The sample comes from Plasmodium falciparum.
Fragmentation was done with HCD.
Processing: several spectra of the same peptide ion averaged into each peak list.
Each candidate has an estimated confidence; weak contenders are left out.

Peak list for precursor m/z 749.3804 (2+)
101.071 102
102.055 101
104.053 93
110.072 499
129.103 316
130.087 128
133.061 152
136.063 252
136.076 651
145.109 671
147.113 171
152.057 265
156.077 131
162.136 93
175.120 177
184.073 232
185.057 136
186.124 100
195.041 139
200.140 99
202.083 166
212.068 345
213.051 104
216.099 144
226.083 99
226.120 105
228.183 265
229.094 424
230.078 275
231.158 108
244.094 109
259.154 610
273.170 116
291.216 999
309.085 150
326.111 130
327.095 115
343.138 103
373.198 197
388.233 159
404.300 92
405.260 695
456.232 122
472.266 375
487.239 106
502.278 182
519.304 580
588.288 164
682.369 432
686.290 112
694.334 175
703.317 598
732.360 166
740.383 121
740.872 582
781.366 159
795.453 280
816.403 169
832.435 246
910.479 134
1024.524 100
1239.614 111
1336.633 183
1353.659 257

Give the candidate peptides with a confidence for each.
[+144.1021]-NNTNDIYNNK[+144.1021], high

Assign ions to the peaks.
136.076 Y immonium; 145.109 cleaved tag; 202.083 internal ND-CO; 216.099 internal NT; 229.094 internal NN; 230.078 internal ND; 231.158 a1; 259.154 b1; 291.216 y1; 373.198 b2; 388.233 y2-NH3; 405.260 y2; 456.232 b3-H2O; 502.278 y3-NH3; 519.304 y3; 588.288 b4; 682.369 y4; 686.290 b5-NH3; 703.317 b5; 740.383 precursor-H2O++; 740.872 precursor-NH3++; 795.453 y5; 816.403 b6; 910.479 y6; 1024.524 y7; 1239.614 y9